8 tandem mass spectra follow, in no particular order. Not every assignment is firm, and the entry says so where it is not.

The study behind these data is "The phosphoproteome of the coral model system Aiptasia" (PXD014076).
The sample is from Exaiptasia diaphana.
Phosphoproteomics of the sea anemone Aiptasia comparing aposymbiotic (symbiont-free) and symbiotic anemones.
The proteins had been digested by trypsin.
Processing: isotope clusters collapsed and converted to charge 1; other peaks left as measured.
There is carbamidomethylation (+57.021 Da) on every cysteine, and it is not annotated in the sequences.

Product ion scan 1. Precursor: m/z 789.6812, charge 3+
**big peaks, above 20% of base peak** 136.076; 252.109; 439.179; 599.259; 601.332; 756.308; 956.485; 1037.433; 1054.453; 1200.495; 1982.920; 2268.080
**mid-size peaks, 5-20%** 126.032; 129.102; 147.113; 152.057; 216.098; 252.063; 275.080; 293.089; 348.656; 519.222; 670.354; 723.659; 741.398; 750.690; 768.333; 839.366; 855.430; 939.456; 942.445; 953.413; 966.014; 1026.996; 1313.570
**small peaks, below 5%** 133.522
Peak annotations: 147.113 [y1], 601.332 [y5], 768.333 [y6], 839.366 [y7], 953.413 [y8], 1054.453 [y9], 252.109 [b2], 599.259 [b5], 348.656 [b6(2+)], 1037.433 [b9], 519.222 [b9(2+)], 1200.495 [b10], 1313.570 [b11], 129.102 [y1-H2O], 670.354 [y6-H3PO4], 741.398 [y7-H3PO4], 855.430 [y8-H3PO4], 956.485 [y9-H3PO4], 216.098 [int TN], 439.179 [int PPED], 136.076 [Imm-Y]
Best match: NHPSYPPEDYITNAS[Phospho]PTQQK
Est. probability: 0.98
Molecular formula: C100H148N27O38P; Precursor mass error: +0.1 ppm; Order taken from the database: N1-H2, P3-Y5, P7-D9, P16-Q19

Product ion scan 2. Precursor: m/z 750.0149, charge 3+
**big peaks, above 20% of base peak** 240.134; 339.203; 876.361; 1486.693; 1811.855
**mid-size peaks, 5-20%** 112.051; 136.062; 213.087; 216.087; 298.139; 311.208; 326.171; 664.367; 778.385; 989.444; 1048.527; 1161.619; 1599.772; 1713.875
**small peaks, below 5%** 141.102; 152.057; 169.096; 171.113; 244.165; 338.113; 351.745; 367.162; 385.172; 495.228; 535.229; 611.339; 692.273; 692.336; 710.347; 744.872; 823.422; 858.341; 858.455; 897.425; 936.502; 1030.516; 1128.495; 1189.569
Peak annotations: 244.165 [y2], 692.273 [y6], 876.361 [y8], 989.444 [y9], 495.228 [y9(2+)], 1189.569 [y11], 1486.693 [y14], 1599.772 [y15], 1811.855 [y17], 171.113 [b2], 338.113 [b3], 778.385 [y8-H3PO4], 858.341 [y8-H2O], 1713.875 [y17-H3PO4], 897.425 [y17-H2O(2+)], 240.134 [b3-H3PO4], 339.203 [b4-H3PO4], 664.367 [b7-H3PO4], 1048.527 [b11-H3PO4], 1128.495 [b11-H2O], 1161.619 [b12-H3PO4], 141.102 [int PA-CO], 169.096 [int PA], 213.087 [int PD], 298.139 [int PAE], 326.171 [int PDI], 385.172 [int PAES], 611.339 [int PAESLL]
Best match: LGS[Phospho]VPDIPAESLLPSSGHS[Phospho]PK
Est. probability: 0.90
Competing matches: LGS[Phospho]VPDIPAESLLPSS[Phospho]GHSPK, 0.10
Positional isomers that this scan does not fully resolve.
Molecular formula: C92H152N24O37P2; Precursor mass error: +0.1 ppm; Order taken from the database: L1-G2, P5-D6, P8-E10, S11-L12, P14-S15, S16-S19, P20-K21

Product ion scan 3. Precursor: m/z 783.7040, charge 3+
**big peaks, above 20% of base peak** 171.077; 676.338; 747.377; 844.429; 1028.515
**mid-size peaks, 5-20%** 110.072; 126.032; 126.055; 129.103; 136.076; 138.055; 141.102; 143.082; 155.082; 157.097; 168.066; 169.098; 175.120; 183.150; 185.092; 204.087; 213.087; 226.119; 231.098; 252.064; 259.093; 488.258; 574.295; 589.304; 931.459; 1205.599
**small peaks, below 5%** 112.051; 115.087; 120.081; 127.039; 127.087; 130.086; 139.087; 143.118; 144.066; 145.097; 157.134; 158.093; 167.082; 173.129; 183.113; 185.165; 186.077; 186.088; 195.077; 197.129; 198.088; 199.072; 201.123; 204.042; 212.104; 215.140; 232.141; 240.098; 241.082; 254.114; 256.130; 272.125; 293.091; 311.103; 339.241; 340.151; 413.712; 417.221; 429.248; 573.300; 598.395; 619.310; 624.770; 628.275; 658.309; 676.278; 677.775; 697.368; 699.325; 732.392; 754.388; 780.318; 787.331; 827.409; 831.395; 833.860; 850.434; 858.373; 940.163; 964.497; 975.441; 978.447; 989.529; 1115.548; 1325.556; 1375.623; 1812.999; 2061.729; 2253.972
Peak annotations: 175.120 [y1], 417.221 [y3], 488.258 [y4], 589.304 [y5], 676.338 [y6], 747.377 [y7], 844.429 [y8], 931.459 [y9], 1028.515 [y10], 1115.548 [y11], 259.093 [b2], 158.093 [y1-NH3], 827.409 [y8-NH3], 413.712 [y8-H2O(2+)], 241.082 [b2-H2O], 340.151 [b3-H2O], 231.098 [a2], 141.102 [int PA-CO], 157.097 [int SP-CO], 167.082 [int SP-H2O], 169.098 [int PA], 185.092 [int SP], 186.088 [int AN], 254.114 [int SPS-H2O], 256.130 [int SPA], 272.125 [int SPS], 339.241 [int PLK]
Best match: EEVLS[Phospho]PLKEESPSPASTANQR
Est. probability: 0.90
Competing matches: EEVLSPLKEES[Phospho]PSPASTANQR, 0.05
Positional isomers that this scan does not fully resolve.
Molecular formula: C95H158N27O40P; Precursor mass error: +0.2 ppm; Order taken from the database: V3-E10, N19-Q20

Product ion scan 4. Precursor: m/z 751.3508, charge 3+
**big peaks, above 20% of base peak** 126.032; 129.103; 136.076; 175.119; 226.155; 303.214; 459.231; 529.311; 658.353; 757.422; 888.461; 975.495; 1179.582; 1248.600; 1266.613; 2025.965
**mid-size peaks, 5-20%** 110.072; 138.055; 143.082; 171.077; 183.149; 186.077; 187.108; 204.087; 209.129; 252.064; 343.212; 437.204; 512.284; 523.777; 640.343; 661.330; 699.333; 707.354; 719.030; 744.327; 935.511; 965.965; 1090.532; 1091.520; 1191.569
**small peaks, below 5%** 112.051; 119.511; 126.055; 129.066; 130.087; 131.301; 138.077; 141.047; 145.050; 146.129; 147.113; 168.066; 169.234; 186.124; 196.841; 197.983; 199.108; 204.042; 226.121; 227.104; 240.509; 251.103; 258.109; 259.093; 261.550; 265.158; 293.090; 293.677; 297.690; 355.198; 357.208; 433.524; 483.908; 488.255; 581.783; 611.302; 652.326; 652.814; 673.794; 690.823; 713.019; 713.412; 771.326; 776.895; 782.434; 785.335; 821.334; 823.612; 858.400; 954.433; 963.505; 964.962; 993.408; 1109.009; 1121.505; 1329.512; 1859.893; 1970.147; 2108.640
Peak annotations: 175.119 [y1], 303.214 [y2], 529.311 [y4], 265.158 [y4(2+)], 658.353 [y5], 757.422 [y6], 888.461 [y7], 975.495 [y8], 488.255 [y8(2+)], 1191.569 [y10], 1859.893 [y15], 226.155 [b2], 512.284 [y4-NH3], 640.343 [y5-H2O], 964.962 [y16-H3PO4(2+)], 2025.965 [y17-H3PO4], 209.129 [b2-NH3], 713.412 [b6-H3PO4], 357.208 [b6-H3PO4(2+)], 963.505 [b8-H3PO4], 1179.582 [b10-H3PO4], 1266.613 [b11-H3PO4], 673.794 [b11-H2O(2+)], 699.333 [b12-H3PO4(2+)], 187.108 [int VS], 199.108 [int EP-CO], 227.104 [int EP], 251.103 [int SY], 355.198 [int PEK], 136.076 [Imm-Y]
Best match: KPS[Phospho]RYVSYTDSMVEPEKR
Est. probability: 0.98
Molecular formula: C94H151N26O34PS; Precursor mass error: -1.7 ppm; Order taken from the database: K1-P2, R4-Y8, T9-D10, P15-E16

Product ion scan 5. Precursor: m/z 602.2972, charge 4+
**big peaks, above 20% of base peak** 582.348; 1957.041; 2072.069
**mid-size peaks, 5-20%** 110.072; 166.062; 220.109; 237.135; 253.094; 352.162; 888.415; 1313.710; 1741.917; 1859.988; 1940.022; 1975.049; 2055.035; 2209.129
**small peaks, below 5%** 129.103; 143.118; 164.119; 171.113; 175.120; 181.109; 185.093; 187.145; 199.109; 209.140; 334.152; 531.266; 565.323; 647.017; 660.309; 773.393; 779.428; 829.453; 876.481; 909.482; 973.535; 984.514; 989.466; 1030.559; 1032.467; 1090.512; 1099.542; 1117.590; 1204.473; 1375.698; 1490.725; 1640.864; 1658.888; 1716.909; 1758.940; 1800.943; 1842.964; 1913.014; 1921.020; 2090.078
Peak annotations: 175.120 [y1], 582.348 [y5], 2055.035 [y19], 237.135 [b2], 352.162 [b3], 565.323 [y5-NH3], 779.428 [y7-H3PO4], 876.481 [y8-H3PO4], 973.535 [y9-H3PO4], 1030.559 [y10-H3PO4], 1117.590 [y11-H3PO4], 1313.710 [y13-H3PO4], 829.453 [y16-H3PO4(2+)], 1758.940 [y17-H3PO4], 1859.988 [y18-H3PO4], 1957.041 [y19-H3PO4], 2072.069 [y20-H3PO4], 2209.129 [y21-H3PO4], 334.152 [b3-H2O], 209.140 [a2], 171.113 [int PT-CO], 199.109 [int PT], 253.094 [int HD], 110.072 [Imm-H]
Best match: VHDPTTTSRPVSGPPQS[Phospho]PPRGR
Est. probability: 0.98
Molecular formula: C98H161N34O35P; Precursor mass error: -0.2 ppm; Order taken from the database: V1-H2, P4-S17, P18-G21

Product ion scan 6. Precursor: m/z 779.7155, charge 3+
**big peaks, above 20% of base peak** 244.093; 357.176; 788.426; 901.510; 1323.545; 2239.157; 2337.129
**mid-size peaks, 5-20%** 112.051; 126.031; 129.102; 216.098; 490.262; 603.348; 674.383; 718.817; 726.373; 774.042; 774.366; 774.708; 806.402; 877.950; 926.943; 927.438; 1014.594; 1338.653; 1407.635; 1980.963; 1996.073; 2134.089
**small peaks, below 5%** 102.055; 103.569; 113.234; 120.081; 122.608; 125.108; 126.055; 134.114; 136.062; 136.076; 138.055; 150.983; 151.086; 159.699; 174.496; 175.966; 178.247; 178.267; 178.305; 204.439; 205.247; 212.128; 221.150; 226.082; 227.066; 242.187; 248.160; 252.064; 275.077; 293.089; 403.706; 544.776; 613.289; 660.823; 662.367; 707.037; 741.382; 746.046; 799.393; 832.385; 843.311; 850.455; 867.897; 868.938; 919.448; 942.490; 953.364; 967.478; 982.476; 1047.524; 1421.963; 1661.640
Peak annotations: 248.160 [y2], 490.262 [y4], 603.348 [y5], 674.383 [y6], 788.426 [y7], 901.510 [y8], 1014.594 [y9], 926.943 [y16(2+)], 1980.963 [y17], 1047.524 [y18(2+)], 244.093 [b2], 357.176 [b3], 1323.545 [b11], 718.817 [b12(2+)], 832.385 [b14(2+)], 867.897 [b15(2+)], 129.102 [y1-H2O], 877.950 [y16-H3PO4(2+)], 982.476 [y17-NH3(2+)], 1996.073 [y18-H3PO4], 226.082 [b2-H2O], 227.066 [b2-NH3], 613.289 [b11-H3PO4(2+)], 1338.653 [b12-H3PO4], 726.373 [b13-H3PO4(2+)], 216.098 [a2], 774.042 [p-NH3(3+)], 2337.129 [p], 242.187 [int IK], 102.055 [Imm-E], 927.438 [y16(2+) 13C]
Best match: NEIKPSKS[Phospho]DEDLINAINQTK
Est. probability: 0.55
Competing matches: NEIKPS[Phospho]KSDEDLINAINQTK, 0.45
Positional isomers that this scan does not fully resolve.

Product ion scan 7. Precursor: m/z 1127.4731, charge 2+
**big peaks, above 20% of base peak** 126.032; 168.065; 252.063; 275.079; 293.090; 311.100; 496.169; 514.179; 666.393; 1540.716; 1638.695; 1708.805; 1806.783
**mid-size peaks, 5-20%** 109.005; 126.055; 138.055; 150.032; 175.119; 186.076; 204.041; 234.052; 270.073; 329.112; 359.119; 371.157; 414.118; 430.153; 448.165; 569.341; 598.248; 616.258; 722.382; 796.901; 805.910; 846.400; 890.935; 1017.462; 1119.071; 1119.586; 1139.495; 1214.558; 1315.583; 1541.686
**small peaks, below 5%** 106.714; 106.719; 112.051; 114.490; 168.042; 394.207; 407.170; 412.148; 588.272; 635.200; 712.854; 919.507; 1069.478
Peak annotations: 175.119 [y1], 569.341 [y5], 666.393 [y6], 1638.695 [y15], 1806.783 [y17], 448.165 [b5], 616.258 [b7], 919.507 [y9-H3PO4], 1214.558 [y12-H3PO4], 1540.716 [y15-H3PO4], 1708.805 [y17-H3PO4], 359.119 [b4-H2O], 430.153 [b5-H2O], 598.248 [b7-H2O], 1139.495 [b13-H3PO4], 394.207 [int PAPQ]
Best match: SDSSAPAPQTGS[Phospho]APSS[Phospho]PPPTVR
Est. probability: 0.60
Competing matches: SDSSAPAPQTGS[Phospho]APS[Phospho]SPPPTVR, 0.20; SDSSAPAPQT[Phospho]GSAPSS[Phospho]PPPTVR, 0.05; something unlisted, 0.15
Positional isomers that this scan does not fully resolve.

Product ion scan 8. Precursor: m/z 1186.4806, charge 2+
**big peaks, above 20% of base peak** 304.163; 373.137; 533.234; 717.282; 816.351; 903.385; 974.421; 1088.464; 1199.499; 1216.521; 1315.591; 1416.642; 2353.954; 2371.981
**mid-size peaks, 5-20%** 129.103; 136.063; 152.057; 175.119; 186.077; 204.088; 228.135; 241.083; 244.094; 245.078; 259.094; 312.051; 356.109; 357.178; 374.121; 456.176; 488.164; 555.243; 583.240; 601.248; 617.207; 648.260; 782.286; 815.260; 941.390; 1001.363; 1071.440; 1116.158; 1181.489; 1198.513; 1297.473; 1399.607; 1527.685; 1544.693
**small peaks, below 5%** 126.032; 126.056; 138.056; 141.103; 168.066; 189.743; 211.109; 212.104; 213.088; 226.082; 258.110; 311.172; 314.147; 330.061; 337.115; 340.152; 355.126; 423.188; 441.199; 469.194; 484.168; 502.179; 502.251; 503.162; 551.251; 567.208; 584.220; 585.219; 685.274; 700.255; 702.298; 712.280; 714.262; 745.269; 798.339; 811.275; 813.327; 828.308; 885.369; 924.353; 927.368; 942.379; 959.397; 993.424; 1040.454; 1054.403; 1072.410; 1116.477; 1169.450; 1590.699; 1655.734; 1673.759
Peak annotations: 175.119 [y1], 304.163 [y2], 533.234 [y4], 648.260 [y5], 815.260 [y6], 1001.363 [y8], 228.135 [b2], 357.178 [b3], 601.248 [b5], 959.397 [b8], 717.282 [y6-H3PO4], 816.351 [y7-H3PO4], 903.385 [y8-H3PO4], 974.421 [y9-H3PO4], 1088.464 [y10-H3PO4], 1216.521 [y11-H3PO4], 1297.473 [y11-NH3], 1315.591 [y12-H3PO4], 1416.642 [y13-H3PO4], 1544.693 [y14-H3PO4], 813.327 [y14-NH3(2+)], 211.109 [b2-NH3], 340.152 [b3-NH3], 469.194 [b4-NH3], 583.240 [b5-H2O], 584.220 [b5-NH3], 712.280 [b6-H2O], 941.390 [b8-H2O], 942.379 [b8-NH3], 1040.454 [b9-H2O], 226.082 [int NE-H2O], 241.083 [int EE-H2O], 244.094 [int NE], 245.078 [int ED], 258.110 [int EQ], 259.094 [int EE], 314.147 [int QNA], 355.126 [int NEE-H2O], 356.109 [int EED-H2O], 373.137 [int NEE], 374.121 [int EED], 488.164 [int NEED], 502.179 [int EDEQ], 503.162 [int EEDE]
Best match: INEEDEQTVQNASVS[Phospho]DNDER
Est. probability: 0.99
Molecular formula: C89H143N28O46P; Precursor mass error: +0.7 ppm; Order taken from the database: I1-N2, E4-D5, E6-T8, V9-A12, S13-V14, N17-D18